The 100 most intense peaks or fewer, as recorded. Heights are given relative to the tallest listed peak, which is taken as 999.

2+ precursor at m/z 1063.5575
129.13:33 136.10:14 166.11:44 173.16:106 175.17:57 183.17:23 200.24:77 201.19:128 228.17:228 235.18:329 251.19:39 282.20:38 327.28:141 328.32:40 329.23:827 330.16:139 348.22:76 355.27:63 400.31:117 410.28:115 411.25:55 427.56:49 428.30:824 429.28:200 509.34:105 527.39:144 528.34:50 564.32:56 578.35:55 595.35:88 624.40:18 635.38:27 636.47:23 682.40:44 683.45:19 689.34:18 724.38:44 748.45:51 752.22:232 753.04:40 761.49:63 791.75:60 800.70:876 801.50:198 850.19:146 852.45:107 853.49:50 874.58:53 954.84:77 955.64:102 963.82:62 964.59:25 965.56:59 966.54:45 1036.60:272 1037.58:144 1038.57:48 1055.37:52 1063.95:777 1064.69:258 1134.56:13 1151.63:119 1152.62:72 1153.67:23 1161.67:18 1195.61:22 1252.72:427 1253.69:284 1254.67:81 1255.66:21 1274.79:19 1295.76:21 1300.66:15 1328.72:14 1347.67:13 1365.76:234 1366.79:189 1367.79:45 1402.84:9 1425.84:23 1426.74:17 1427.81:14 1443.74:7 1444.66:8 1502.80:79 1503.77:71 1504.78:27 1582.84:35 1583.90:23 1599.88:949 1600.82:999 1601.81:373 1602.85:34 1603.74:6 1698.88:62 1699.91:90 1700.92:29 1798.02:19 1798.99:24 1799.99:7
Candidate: TVQVVPHITDAIQEW[Trp->Kynurenin]VMR
Assignment confidence: fair, 75%
Alternative assignments: nothing close
Measured neutral mass: 2125.100 Da
Fragment matches: 175.17: y1, 595.35: y4, 724.38: y5, 852.45: y6, 965.56: y7, 1036.60: y8, 1151.63: y9, 1252.72: y10, 1365.76: y11, 1502.80: y12, 752.22: y12^2, 1599.88: y13, 800.70: y13^2, 1698.88: y14, 850.19: y14^2, 1798.02: y15, 201.19: b2, 329.23: b3, 428.30: b4, 527.39: b5, 624.40: b6, 761.49: b7, 874.58: b8, 1161.67: b11, 1274.79: b12, 1402.84: b13, 578.35: y4-NH3, 1134.56: y9-NH3, 1582.84: y13-NH3, 183.17: b2-H2O, 410.28: b4-H2O, 509.34: b5-H2O, 173.16: a2, 400.31: a4, 429.28: b4 iso1, 528.34: b5 iso1, 853.49: y6 iso1, 966.54: y7 iso1, 1037.58: y8 iso1, 1152.62: y9 iso1, 1253.69: y10 iso1, 1366.79: y11 iso1, 1503.77: y12 iso1, 1583.90: y13-NH3 iso1, 1600.82: y13 iso1, 1798.99: y15 iso1

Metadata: The sample was obtained from Homo sapiens. Sample details: strain: HEK293T; material: cells; extract: GFP-Trap immunoprecipitate, on-bead tryptic digest. The proteins had been digested by trypsin. How were the spectra acquired? On Orbitrap Fusion, using HCD. Fragment tolerance: 0.5 m/z.